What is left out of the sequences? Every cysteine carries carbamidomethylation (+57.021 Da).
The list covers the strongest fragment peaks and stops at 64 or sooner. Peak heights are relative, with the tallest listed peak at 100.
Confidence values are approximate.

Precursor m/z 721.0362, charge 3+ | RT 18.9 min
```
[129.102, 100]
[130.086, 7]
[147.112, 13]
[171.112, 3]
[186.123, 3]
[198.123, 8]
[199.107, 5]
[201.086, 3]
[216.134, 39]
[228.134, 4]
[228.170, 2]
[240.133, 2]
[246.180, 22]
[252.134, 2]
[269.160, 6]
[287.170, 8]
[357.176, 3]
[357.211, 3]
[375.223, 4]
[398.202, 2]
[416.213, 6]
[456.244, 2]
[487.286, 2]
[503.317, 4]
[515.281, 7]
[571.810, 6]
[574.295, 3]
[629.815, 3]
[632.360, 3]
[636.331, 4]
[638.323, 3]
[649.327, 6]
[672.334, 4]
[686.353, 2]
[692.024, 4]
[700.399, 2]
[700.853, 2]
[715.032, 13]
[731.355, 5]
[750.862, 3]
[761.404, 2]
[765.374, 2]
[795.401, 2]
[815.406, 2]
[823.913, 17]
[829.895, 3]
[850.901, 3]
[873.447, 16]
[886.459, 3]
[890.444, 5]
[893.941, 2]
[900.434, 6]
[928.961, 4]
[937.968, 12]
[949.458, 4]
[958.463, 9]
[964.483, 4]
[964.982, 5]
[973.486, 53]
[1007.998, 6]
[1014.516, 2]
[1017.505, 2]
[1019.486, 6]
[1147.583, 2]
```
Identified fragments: 147.112 = y1, 246.180 = y2, 375.223 = y3, 503.317 = y4, 632.360 = y5, 761.404 = y6, 890.444 = y7, 1019.486 = y8, 1147.583 = y9, 574.295 = y9(2+), 638.323 = y10(2+), 731.355 = y12(2+), 795.401 = y13(2+), 823.913 = y14(2+), 873.447 = y15(2+), 937.968 = y16(2+), 973.486 = y17(2+), 649.327 = y17(3+), 692.024 = y18(3+), 216.134 = b2, 287.170 = b3, 416.213 = b4, 515.281 = b5, 700.399 = b7, 886.459 = b9, 1014.516 = b10, 571.810 = b11(2+), 636.331 = b12(2+), 700.853 = b13(2+), 765.374 = b14(2+), 829.895 = b15(2+), 893.941 = b16(2+), 958.463 = b17(2+), 1007.998 = b18(2+), 129.102 = y1-H2O, 130.086 = y1-NH3, 228.170 = y2-H2O, 357.211 = y3-H2O, 629.815 = y10-NH3(2+), 815.406 = y14-NH3(2+), 928.961 = y16-H2O(2+), 964.483 = y17-H2O(2+), 964.982 = y17-NH3(2+), 198.123 = b2-H2O, 199.107 = b2-NH3, 269.160 = b3-H2O, 398.202 = b4-H2O, 949.458 = b17-H2O(2+), 487.286 = a5, 715.032 = p-H2O(3+), 186.123 = internal-GK, 201.086 = internal-AE, 357.176 = internal-AEVG
Possible peptides:
1. SKAEVGKGEQKEEEEKEVK 0.99
Modified residues: none
Precursor mass error: -2.0 ppm
Matched intensity: 93%
Bond coverage: 17 of 18
Protein: Neurofilament medium polypeptide (NEFM, P07197)
Species: Homo sapiens

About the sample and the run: Origin (species): Homo sapiens. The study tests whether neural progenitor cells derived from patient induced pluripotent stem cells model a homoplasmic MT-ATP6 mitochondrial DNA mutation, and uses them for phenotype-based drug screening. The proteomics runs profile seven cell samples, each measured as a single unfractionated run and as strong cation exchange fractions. Recorded for this sample: method: strong cation exchange fractionation; extract: strong cation exchange peptide fraction; fraction: SCX fraction 5. Proteins were subjected to digestion with trypsin. Frag. method: HCD.